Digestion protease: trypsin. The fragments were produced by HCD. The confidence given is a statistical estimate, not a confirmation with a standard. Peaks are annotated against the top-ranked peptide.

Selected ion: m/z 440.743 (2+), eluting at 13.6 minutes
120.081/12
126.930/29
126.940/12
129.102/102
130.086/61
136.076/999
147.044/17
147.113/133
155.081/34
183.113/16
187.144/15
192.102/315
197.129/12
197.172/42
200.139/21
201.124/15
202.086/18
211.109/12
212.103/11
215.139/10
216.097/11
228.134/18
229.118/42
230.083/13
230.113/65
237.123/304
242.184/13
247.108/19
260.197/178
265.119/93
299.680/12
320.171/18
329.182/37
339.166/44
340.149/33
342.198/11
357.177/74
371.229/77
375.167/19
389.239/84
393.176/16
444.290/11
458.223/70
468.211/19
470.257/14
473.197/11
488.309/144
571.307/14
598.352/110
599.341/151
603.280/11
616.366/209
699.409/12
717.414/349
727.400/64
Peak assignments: {"y1-18": 129.102, "y1-17": 130.086, "Y immonium": 136.076, "y1": 147.113, "internal-QV-28": 200.139, "internal-VE-28": 201.124, "internal-VE-18": 211.109, "internal-TQ-18": 212.103, "internal-QV": 228.134, "internal-VE": 229.118, "internal-TQ": 230.113, "a2": 237.123, "b2-18": 247.108, "y2": 260.197, "b2": 265.119, "y5-18^2": 299.680, "internal-TQV": 329.182, "internal-QVE-18": 339.166, "internal-QVE": 357.177, "y3-18": 371.229, "b3-18": 375.167, "y3": 389.239, "b3": 393.176, "internal-TQVE": 458.223, "y4": 488.309, "y5-18": 598.352, "y5-17": 599.341, "b5-18": 603.280, "y5": 616.366, "y6-18": 699.409, "y6": 717.414}
Putative peptide: YTQVEIK, very high
Elemental formula: C40H65N9O13
Calculated monoisotopic mass: 879.4702 Da
Explained intensity: 82%
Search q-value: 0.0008
Measured neutral mass: 879.471 Da